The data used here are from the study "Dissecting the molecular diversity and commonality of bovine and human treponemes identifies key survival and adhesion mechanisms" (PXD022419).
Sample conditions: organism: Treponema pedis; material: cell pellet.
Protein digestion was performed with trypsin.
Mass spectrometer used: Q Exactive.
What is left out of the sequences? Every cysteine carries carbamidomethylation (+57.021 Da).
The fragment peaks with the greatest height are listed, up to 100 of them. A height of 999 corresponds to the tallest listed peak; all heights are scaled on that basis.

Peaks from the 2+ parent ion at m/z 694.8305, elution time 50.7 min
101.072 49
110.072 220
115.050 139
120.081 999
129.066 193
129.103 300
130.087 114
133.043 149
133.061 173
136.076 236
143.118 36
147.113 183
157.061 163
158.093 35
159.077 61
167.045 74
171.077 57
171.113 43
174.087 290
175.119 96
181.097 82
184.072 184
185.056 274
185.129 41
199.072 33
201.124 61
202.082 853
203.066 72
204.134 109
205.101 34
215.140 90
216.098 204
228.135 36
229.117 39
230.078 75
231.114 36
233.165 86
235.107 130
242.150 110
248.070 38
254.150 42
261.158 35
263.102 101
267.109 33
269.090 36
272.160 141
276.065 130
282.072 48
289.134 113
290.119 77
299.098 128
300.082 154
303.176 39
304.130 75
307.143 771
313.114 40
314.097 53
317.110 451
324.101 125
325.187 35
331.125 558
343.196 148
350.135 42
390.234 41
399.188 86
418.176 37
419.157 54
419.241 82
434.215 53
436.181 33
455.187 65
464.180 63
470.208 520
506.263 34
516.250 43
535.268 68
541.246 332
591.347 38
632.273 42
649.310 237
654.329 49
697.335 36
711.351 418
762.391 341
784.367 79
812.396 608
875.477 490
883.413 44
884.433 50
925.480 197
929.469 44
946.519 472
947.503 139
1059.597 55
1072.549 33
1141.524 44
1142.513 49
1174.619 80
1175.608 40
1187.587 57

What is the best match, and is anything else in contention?
NSDFLTGLAYCK
Est. probability: 99%
Competing matches: none

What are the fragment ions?
y1 at 147.11 | y2 at 307.14 | y3 at 470.21 | y4 at 541.25 | y5 at 654.33 | y6 at 711.35 | y7 at 812.40 | y8 at 925.48 | y9 at 1072.55 | y10 at 1187.59 | b2 at 202.08 | b3 at 317.11 | b4 at 464.18 | y1-H2O at 129.10 | y1-NH3 at 130.09 | y2-H2O at 289.13 | y2-NH3 at 290.12 | b2-H2O at 184.07 | b2-NH3 at 185.06 | b3-H2O at 299.10 | b3-NH3 at 300.08 | a2 at 174.09 | a4 at 436.18 | internal GL-CO at 143.12 | internal TG at 159.08 | internal GL at 171.11 | internal LA at 185.13 | internal SD at 203.07 | internal LT at 215.14 | internal FL-CO at 233.17 | internal AY at 235.11 | internal GLA at 242.15 | internal LTG-H2O at 254.15 | internal FL at 261.16 | internal DF at 263.10 | internal LTG at 272.16 | internal YC at 324.10 | internal TGLA at 343.20 | internal SDF at 350.14 | immonium F at 120.08 | immonium C(cam) at 133.04 | immonium Y at 136.08
Apparently also in the isolation window: TSHEIQKIEEVSYDIMR, 3+, precursor 693.35. Ions: y1 at 175.12 | y3 at 419.24 | b4 at 455.19 | y5 at 697.34 | y6 at 784.37 | y9 at 1141.52